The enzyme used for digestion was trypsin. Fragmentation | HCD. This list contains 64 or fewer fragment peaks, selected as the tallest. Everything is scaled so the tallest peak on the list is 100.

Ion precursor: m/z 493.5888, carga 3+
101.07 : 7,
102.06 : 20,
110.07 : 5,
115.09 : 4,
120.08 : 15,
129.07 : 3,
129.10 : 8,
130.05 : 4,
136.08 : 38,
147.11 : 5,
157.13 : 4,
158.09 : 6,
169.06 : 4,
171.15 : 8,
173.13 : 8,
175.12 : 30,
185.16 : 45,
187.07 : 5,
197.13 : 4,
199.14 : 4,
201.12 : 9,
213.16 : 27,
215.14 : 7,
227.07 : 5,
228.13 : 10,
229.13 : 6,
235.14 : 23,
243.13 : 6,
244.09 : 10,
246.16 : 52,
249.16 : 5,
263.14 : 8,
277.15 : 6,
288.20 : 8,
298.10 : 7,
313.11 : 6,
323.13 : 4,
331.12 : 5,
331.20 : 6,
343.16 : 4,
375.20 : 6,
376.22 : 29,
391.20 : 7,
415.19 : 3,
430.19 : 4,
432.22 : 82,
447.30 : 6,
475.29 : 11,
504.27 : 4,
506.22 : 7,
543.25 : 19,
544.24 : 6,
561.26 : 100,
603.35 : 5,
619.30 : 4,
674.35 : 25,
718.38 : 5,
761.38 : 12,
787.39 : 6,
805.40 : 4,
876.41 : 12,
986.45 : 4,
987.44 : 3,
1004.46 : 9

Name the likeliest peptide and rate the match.
VLYVQDSLEGEAR (confident, 99%)

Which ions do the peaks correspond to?
101.07 imm Q | 102.06 imm E | 136.08 imm Y | 158.09 y1-NH3 | 169.06 EG-H2O internal | 173.13 SL-CO internal | 175.12 y1 | 185.16 a2 | 187.07 EG internal | 201.12 SL internal | 213.16 b2 | 215.14 LE-CO internal | 228.13 VQ internal | 229.13 y2-NH3 | 235.14 YV-CO internal | 243.13 LE internal | 244.09 QD internal | 246.16 y2 | 249.16 LY-CO internal | 263.14 YV internal | 277.15 LY internal | 313.11 QDS-H2O internal | 331.12 QDS internal | 343.16 VQD internal | 375.20 y3 | 376.22 b3 | 391.20 YVQ internal | 415.19 y4-NH3 | 430.19 y8-NH3++ | 432.22 y4 | 447.30 a4 | 475.29 b4 | 506.22 YVQD internal | 543.25 y5-H2O | 561.26 y5 | 603.35 b5 | 674.35 y6 | 718.38 b6 | 761.38 y7 | 787.39 b7-H2O | 805.40 b7 | 876.41 y8 | 986.45 y9-H2O | 987.44 y9-NH3 | 1004.46 y9

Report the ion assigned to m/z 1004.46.
m/z 1004.46 represents y9, namely the last 9 residues (QDSLEGEAR), charge 1+.